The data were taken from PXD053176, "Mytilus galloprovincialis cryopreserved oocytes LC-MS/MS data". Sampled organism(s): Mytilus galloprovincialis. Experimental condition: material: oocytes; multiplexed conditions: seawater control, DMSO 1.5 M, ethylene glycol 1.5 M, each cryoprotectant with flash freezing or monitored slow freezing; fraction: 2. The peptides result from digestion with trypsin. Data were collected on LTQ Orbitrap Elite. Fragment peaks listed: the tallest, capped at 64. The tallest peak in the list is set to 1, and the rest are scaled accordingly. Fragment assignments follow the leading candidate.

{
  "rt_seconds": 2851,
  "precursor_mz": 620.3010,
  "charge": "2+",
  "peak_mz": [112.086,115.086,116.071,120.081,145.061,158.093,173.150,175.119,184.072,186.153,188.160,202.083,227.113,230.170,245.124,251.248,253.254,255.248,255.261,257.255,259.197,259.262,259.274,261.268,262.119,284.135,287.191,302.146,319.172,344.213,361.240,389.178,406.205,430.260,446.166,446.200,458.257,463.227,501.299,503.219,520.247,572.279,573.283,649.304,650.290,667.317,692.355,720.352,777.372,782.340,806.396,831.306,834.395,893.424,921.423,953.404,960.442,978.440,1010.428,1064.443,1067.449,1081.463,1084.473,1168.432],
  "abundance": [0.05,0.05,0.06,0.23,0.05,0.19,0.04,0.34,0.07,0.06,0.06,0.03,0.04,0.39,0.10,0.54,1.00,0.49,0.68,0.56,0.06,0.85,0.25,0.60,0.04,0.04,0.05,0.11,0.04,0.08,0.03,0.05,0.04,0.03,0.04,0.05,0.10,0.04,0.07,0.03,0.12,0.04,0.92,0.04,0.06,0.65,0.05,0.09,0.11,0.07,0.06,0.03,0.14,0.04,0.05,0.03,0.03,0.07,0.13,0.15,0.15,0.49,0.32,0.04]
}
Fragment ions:
175.12: y1 +R
319.17: y3 +GS
406.21: y4 +S
463.23: y5 +G
520.25: y6 +G
667.32: y7 +F
782.34: y8 +D
953.40: y10 +GN
287.19: b1 +[+229.1629]-G
344.21: b2 +G
458.26: b3 +N
573.28: b4 +D
720.35: b5 +F
777.37: b6 +G
834.40: b7 +G
921.42: b8 +S
978.44: b9 +G
158.09: y1-NH3
245.12: y2-NH3
302.15: y3-NH3
389.18: y4-NH3
446.20: y5-NH3
503.22: y6-NH3
649.30: y7-H2O
650.29: y7-NH3
960.44: b9-H2O
259.20: a1
430.26: a3
692.36: a5
806.40: a7
184.07: internal GGS-H2O
202.08: internal GGS
262.12: internal FGG
112.09: imm. R-NH3
120.08: imm. F
230.17: intact tag
Proposed peptide: [+229.1629]-GGNDFGGSGSR
Probability: 0.99
Modified residues: a TMT 6/10/11-plex tag on the N-terminus | Molecular formula: C47[13C]4H79N16[15N]O19 | Explained intensity: 40% | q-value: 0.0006 | Source protein: Nucleolin (MGAL_10B010794, A0A8B6CDF0) | Position in protein: 614-624 | Species: Mytilus galloprovincialis